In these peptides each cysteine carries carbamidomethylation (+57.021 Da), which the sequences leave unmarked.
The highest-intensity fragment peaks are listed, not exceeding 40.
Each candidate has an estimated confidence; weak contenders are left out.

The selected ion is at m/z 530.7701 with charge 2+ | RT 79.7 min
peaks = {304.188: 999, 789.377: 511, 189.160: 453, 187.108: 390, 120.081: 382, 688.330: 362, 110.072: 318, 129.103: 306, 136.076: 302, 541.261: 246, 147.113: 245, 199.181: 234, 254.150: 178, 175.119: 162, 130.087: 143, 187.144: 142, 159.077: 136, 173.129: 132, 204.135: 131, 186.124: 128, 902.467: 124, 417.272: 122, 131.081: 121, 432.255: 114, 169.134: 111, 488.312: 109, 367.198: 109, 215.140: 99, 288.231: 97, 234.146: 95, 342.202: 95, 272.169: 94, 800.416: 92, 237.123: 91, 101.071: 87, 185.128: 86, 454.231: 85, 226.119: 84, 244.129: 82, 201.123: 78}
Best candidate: ASLTFSSYGK (confident)
Modifications: none
Calculated monoisotopic mass: 1059.5237 Da
Mass error: +1.9 ppm
Matched intensity: 55%
Bonds covered: 8 of 9
Source protein: Twinkle mtDNA helicase (TWNK, Q5ZIW1)
Protein positions: 630-639
Organism: Gallus gallus
Neutral mass: 1059.526 Da
Fragment ions: 147.113 [y1], 204.135 [y2], 367.198 [y3], 454.231 [y4], 541.261 [y5], 688.330 [y6], 789.377 [y7], 902.467 [y8], 159.077 [b2], 129.103 [y1-H2O], 130.087 [y1-NH3], 186.124 [y2-H2O], 187.108 [y2-NH3], 254.150 [b3-H2O], 131.081 [a2], 173.129 [SL-CO internal], 187.144 [LT-CO internal], 201.123 [SL internal], 215.140 [LT internal], 120.081 [F immonium], 136.076 [Y immonium]

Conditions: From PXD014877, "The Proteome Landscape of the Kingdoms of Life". Sample conditions: organism: Gallus gallus; fraction: high-pH fraction 7. Protease for the digest: trypsin. These are HCD spectra acquired on Q Exactive.